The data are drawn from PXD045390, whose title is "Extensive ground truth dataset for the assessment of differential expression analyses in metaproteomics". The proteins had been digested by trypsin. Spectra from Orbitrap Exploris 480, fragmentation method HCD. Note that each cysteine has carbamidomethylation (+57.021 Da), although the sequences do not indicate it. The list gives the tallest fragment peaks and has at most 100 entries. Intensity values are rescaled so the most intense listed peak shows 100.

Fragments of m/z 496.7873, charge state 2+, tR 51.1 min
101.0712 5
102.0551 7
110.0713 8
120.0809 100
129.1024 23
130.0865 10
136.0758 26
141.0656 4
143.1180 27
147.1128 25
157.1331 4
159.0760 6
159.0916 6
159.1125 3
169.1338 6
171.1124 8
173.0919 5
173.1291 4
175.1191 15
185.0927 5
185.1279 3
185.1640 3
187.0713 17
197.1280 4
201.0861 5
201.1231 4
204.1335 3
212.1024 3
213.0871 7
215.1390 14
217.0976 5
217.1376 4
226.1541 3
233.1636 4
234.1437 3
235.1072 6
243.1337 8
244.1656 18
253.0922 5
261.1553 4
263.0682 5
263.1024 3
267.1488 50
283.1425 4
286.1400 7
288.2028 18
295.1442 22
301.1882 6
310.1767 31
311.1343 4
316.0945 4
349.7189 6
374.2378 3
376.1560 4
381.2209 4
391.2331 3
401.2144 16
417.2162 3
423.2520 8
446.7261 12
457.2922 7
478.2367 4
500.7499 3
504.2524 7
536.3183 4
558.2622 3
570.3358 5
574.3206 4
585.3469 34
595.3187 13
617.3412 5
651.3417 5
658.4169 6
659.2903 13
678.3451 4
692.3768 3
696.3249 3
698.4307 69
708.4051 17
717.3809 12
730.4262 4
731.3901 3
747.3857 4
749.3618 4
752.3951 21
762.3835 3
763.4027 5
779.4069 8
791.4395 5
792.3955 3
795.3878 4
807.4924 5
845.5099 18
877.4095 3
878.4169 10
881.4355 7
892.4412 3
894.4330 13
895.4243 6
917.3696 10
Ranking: {"FFIQRPGK": "99%"}
Modifications: none | Neutral mass: 991.560 Da | Order not shown by the fragments: none
Fragment annotation: 120.0809 immonium F | 698.4307 y6 | 267.1488 a2 | 585.3469 y5 | 147.1128 y1 | 129.1024 y1-H2O | 295.1442 b2 | 845.5099 y7 | 130.0865 y1-NH3 | 423.2520 y7++ | 457.2922 y4 | 349.7189 y6++ | 301.1882 y3 | 101.0712 immonium Q | 692.3768 b5 | 204.1335 y2
Looks chimeric with: LESYQLGGK [z=2] - 243.1337 b2 | 261.1553 y3 | 374.2378 y4 | 752.3951 y7 | 881.4355 y8